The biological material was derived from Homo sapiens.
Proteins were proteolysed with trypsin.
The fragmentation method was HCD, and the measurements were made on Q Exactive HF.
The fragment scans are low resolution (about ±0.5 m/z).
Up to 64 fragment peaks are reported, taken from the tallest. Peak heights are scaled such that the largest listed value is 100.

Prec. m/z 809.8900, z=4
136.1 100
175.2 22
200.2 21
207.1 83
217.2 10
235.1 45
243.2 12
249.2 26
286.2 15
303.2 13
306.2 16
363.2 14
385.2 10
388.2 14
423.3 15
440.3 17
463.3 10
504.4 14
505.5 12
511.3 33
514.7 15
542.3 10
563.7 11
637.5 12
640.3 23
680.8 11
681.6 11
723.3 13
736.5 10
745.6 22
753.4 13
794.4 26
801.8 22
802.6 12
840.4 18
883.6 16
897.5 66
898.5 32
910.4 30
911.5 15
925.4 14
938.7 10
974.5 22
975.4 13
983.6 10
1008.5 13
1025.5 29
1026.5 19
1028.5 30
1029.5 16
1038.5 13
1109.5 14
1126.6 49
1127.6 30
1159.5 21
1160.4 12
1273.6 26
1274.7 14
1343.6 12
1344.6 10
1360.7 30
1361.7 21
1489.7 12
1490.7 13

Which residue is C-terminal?
Arginine, written R.

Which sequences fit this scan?
- AYAANSHQGQMLAQYIESFTQGSIEAHKR (near certain)

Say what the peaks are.
immonium Y (136.1), y1 (175.2), a2 (207.1), b2 (235.1), y2-NH3 (286.2), y2 (303.2), b3 (306.2), y3 (440.3), a5 (463.3), y4 (511.3), b10++ (514.7), y11++ (637.5), y5 (640.3), b14++ (736.5), y13++ (745.6), y6 (753.4), y14++ (801.8), y7 (840.4), y15++ (883.6), y8 (897.5), y8 13C (898.5), y9-NH3 (1008.5), y9 (1025.5), y9 13C (1026.5), b10 (1028.5), b10 13C (1029.5), y10-NH3 (1109.5), y10 (1126.6), y10 13C (1127.6), b11 (1159.5), b11 13C (1160.4), y11 (1273.6), y11 13C (1274.7), b13 (1343.6), b13 13C (1344.6), y12 (1360.7), y12 13C (1361.7), y13 (1489.7), y13 13C (1490.7)

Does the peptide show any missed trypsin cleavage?
Count: 1. Location: after K28.

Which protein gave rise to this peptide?
Dipeptidyl peptidase 3 (DPP3, Q9NY33), residues 267 to 295.

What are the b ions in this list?
b2, b3, b10, b11, b13 and b14.